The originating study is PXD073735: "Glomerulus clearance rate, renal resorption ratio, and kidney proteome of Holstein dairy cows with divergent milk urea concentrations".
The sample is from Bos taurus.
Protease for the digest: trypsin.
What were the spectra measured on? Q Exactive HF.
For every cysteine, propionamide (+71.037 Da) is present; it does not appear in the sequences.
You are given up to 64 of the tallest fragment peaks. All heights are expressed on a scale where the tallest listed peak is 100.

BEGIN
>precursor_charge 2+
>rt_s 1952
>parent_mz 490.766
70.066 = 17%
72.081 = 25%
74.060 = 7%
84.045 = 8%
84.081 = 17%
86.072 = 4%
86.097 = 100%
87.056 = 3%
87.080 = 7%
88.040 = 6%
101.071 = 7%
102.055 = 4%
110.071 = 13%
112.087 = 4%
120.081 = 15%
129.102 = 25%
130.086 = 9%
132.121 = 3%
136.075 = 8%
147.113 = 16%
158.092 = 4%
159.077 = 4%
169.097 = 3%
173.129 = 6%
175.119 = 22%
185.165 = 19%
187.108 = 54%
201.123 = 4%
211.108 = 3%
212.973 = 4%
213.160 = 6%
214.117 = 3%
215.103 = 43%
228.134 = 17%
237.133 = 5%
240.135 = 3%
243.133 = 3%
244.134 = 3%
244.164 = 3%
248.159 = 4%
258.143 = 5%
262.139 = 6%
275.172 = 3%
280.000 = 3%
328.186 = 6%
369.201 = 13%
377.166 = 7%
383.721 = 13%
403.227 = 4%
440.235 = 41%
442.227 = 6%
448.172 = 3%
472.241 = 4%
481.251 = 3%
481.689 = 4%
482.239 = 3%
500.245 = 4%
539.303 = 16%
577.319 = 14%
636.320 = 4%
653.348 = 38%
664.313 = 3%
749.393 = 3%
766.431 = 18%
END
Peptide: DVINVAGHR
Confidence in the match: very strong, 99%
PTMs: none
Calculated monoisotopic mass: 979.5199 Da
Matched intensity: 65%
Backbone bonds with an ion: 6 of 8
Protein: Acyl-CoA synthetase short-chain family member 3, mitochondrial (ACSS3, A7MB45)
Location: 556-564
Organism: Bos taurus
Cleavage: one end was not made by the enzyme
Peak annotations:
ion	m/z
V immonium	72.081
L/I immonium	86.097
N immonium	87.056
a1	88.040
H immonium	110.071
R-NH3 immonium	112.087
y1-NH3	158.092
y1	175.119
int VI-CO	185.165
a2	187.108
int VI	213.160
int NV	214.117
b2	215.103
int IN	228.134
b3	328.186
y3	369.201
y7(2+)	383.721
y4	440.235
b4	442.227
y5	539.303
y6-NH3	636.320
y6	653.348
y7	766.431